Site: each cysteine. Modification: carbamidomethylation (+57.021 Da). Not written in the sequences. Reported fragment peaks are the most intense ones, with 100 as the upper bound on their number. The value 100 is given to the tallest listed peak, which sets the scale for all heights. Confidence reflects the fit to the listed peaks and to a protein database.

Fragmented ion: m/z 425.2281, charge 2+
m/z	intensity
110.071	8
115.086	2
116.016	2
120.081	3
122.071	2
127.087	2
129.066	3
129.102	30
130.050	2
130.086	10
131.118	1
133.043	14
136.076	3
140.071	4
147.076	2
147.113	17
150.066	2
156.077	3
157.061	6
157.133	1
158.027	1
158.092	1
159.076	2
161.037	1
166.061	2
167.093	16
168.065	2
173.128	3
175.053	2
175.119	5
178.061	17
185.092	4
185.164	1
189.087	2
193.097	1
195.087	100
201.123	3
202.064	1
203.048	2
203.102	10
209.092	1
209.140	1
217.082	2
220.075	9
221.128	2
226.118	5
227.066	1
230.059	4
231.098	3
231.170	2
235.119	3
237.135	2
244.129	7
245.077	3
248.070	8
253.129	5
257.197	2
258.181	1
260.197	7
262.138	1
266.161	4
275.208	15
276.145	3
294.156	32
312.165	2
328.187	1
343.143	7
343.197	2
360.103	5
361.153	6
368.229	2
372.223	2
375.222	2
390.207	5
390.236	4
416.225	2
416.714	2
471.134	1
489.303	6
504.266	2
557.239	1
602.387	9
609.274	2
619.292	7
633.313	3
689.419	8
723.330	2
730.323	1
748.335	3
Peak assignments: 147.113: y1 +K; 275.208: y2 +K; 390.236: y3 +D; 489.303: y4 +V; 602.387: y5 +L; 689.419: y6 +S; 248.070: b2 +CS; 361.153: b3 +L; 129.102: y1-H2O; 130.086: y1-NH3; 257.197: y2-H2O; 258.181: y2-NH3; 372.223: y3-H2O; 230.059: b2-H2O; 343.143: b3-H2O; 557.239: b5-H2O; 133.043: a1; 220.075: a2; 416.225: precursor-H2O(2+); 416.714: precursor-NH3(2+); 328.187: internal-LVD; 343.197: internal-VDK
Best hit: CSLVDKK 99%
PTMs: only the fixed ones; Calculated mass: 848.4426 Da; Mass error: -1.1 ppm; Matched intensity: 31%; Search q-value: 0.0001; Precursor neutral mass: 848.442 Da; Stretches of unproven order: none

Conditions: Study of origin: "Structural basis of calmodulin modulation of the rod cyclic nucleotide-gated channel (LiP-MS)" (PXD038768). Species sampled: Bos taurus. The sample: material: rod outer segment membranes. Digested with trypsin. Acquired on Orbitrap Exploris 480 with HCD.